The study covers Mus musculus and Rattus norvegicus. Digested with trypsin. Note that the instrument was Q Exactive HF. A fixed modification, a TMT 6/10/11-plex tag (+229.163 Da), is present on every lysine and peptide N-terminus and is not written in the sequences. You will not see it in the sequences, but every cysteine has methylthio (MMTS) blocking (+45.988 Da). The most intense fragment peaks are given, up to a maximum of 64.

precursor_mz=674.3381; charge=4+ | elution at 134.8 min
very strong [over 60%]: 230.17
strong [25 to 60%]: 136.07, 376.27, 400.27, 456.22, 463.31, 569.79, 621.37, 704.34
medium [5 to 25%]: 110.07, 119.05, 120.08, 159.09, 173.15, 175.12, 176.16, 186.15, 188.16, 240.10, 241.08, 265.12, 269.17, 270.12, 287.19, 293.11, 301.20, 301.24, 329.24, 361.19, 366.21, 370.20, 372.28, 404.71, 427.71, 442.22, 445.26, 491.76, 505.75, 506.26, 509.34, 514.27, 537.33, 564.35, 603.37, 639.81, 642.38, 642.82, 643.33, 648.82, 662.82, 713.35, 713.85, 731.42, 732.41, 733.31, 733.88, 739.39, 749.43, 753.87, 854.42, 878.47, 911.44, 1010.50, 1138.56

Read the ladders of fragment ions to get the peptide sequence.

The uncharged mass of the precursor at m/z 674.3381 (4+) is 2693.323 Da.

Beginning at water plus a proton (19.018), read the y ions from the C-terminus:
y1 376.27: +357.25 = K(+229.16)
y2 463.31: +87.04 = S
y3 564.35: +101.04 = T
y4 621.37: +57.02 = G
y5 749.43: +128.06 = Q
y6 878.47: +129.04 = E
Taking the last y ion from MH+ leaves 1815.86 = an unresolved gap

Take a proton (1.007) as the start and read the b series from the N-terminus:
b1 329.24: +328.23 = V with the terminal +229.16
b2 400.27: +71.03 = A
b3 537.33: +137.06 = H
b5 739.39: +202.06 = maybe A + M, or D + S; order not shown
b6 854.42: +115.03 = D
b7 911.44: +57.02 = G
b8 1010.50: +99.06 = V
b9 1138.56: +128.06 = Q

Joining the ladders at b 1138.56 and y 878.47: 678.31 = an unresolved gap

The steps fix VAH[202.06 Da]DGVQ[678.31 Da]EQGTSK, where a mass stands for residues that they leave open.

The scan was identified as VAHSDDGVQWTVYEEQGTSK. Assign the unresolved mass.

202.06 = SD (calculated 202.059)
678.31 = WTVYE (calculated 678.301)
The peptide's calculated mass is 2693.334 Da.

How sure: 99%
Ions assigned: imm H 110.07; imm Y 136.07; imm W 159.09; cleaved tag 230.17; internal YE-CO 265.12; b(3) 2+ 269.17; internal YE 293.11; a(1) 301.24; b(1) 329.24; b(5)-H2O 2+ 361.19; y(5)-H2O 2+ 366.21; b(5) 2+ 370.20; a(2) 372.28; y(1) 376.27; b(2) 400.27; b(6) 2+ 427.71; b(7) 2+ 456.22; y(2) 463.31; b(8) 2+ 505.75; b(8) 2+ isotope 506.26; a(3) 509.34; b(3) 537.33; y(3) 564.35; b(9) 2+ 569.79; y(4)-H2O 603.37; y(4) 621.37; b(10) 2+ 662.82; b(11)-H2O 2+ 704.34; b(11) 2+ 713.35; b(11) 2+ isotope 713.85; y(5)-H2O 731.42; y(5)-NH3 732.41; b(5) 739.39; y(5) 749.43; b(12)-H2O 2+ 753.87; b(6) 854.42; y(6) 878.47; b(7) 911.44; b(8) 1010.50; b(9) 1138.56